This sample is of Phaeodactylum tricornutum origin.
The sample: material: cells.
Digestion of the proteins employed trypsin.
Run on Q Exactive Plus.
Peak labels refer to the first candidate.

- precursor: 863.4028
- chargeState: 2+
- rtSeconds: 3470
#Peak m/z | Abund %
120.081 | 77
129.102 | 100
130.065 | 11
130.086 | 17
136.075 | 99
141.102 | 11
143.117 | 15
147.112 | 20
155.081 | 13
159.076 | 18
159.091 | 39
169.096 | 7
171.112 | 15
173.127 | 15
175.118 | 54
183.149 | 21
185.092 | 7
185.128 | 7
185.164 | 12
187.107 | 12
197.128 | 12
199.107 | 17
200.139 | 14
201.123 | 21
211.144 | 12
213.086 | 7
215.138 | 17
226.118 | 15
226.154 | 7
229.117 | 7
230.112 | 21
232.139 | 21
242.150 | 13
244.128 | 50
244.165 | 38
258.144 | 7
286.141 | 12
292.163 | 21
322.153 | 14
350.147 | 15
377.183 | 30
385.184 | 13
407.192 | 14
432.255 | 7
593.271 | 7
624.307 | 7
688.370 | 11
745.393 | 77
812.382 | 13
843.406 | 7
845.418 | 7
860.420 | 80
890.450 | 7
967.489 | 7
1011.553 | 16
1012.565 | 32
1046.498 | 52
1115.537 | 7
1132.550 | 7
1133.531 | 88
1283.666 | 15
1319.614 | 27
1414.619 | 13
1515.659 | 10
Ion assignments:
136.075 immonium Y
159.091 immonium W
173.127 internal-TV-CO
175.118 y1
201.123 internal-TV
226.118 b3-H2O
230.112 internal-QT
232.139 y2
244.128 b3
258.144 internal-TVG
322.153 internal-YW-CO
350.147 internal-YW
407.192 b4
432.255 y4
593.271 b5
688.370 y7
745.393 y8
860.420 y9
1046.498 y10
1133.531 y11
1319.614 y12
Sequence: SGVYWSWN[Deamidated]GGAQTVGR, 0.98
PTMs: deamidation on N8
Monoisotopic mass: 1724.7907 Da
Matched intensity: 50%
Bond coverage: 10 of 15
Protein match: Protochlorophyllide reductase (PTTT1_LOCUS38559, A0A8J9X6P2)
Residues: 80-95
Taxon: Phaeodactylum tricornutum